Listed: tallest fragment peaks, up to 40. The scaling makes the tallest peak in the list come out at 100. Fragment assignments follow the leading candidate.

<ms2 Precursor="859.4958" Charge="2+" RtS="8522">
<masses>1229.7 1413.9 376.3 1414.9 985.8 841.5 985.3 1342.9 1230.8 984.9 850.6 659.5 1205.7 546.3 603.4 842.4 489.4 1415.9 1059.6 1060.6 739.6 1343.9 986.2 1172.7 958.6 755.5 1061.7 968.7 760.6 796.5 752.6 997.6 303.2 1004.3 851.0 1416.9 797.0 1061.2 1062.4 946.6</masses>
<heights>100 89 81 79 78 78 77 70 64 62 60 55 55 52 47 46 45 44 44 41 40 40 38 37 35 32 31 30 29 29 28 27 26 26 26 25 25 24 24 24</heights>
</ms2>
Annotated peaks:
303.2  y3 +AGR
546.3  y5 +QD
958.6  y9
1059.6  y10 +T
1172.7  y11 +L
1229.7  y12 +G
1342.9  y13 +L
376.3  b1 +(itraq8)-A
489.4  b2 +L
760.6  b5 +GLT
946.6  b7 +VS
659.5  b4 or y6
850.6  p-H2O²⁺
1230.8  y12 isotope
1343.9  y13 isotope
Leading candidate: (itraq8)-ALGLTVSLIQDAGR
P(correct): 99%
Modifications: an iTRAQ 8-plex tag on the N-terminus
Molecular formula: C68[13C]7H132N21[15N]O23
Calculated monoisotopic mass: 1717.0041 Da
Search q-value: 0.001
From protein: Peptidyl-tRNA hydrolase 2, mitochondrial (Ptrh2, F6S1A7)
Protein positions: 137-150
Protein's organism: Rattus norvegicus
Precursor neutral mass: 1716.977 Da
Residues the ladder does not order: V6-S7, Q10-D11, A12-R14

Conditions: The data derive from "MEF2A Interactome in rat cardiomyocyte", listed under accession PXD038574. The sample was sourced from Rattus norvegicus. The sample: strain: Sprague Dawley; material: primary neonatal cardiomyocytes; treatment: anti-Flag immunoprecipitation; medium: DMEM/F12 with 10% fetal bovine serum; mixed conditions: 3 Flag-MEF2A transfected and 3 non-transfected control IPs. Digested with trypsin. Instrument: Orbitrap Fusion, CID. Expect fragment mass errors of up to 0.5 m/z.